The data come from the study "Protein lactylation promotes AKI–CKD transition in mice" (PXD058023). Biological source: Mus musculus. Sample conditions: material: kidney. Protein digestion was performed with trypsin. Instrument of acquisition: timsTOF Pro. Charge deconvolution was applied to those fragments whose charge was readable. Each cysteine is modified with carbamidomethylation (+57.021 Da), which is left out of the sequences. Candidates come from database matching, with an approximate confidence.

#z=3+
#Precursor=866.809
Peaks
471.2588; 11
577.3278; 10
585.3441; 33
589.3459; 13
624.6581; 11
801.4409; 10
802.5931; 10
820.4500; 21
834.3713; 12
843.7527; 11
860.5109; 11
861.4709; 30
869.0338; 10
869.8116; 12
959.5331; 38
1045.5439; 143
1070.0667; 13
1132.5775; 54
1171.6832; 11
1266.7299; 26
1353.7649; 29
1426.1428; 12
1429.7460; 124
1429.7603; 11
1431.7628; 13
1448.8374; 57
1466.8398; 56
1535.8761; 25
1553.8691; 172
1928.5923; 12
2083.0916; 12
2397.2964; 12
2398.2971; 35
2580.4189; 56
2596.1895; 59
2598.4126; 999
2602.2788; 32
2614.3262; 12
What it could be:
1. SLPPHQK[Lactyl]VPLPSLSPTMQAGTIAR | 0.40
2. none of these | 0.60
Precursor neutral mass: 2597.405 Da
Interpreted peaks:
  1045.5439 y10
  1132.5775 y11 +S
  1429.7460 y14 +PSL
  820.4500 y16²⁺ +PL
  2398.2971 y22
  959.5331 b8
  585.3441 b10²⁺ +PL
  1266.7299 b11 +P
  1353.7649 b12 +S
  1466.8398 b13 +L
  1553.8691 b14 +S
  1070.0667 b20²⁺
  861.4709 y17-NH3²⁺
  471.2588 b8-H2O²⁺
  1448.8374 b13-H2O
  1535.8761 b14-H2O
  2598.4126 precursor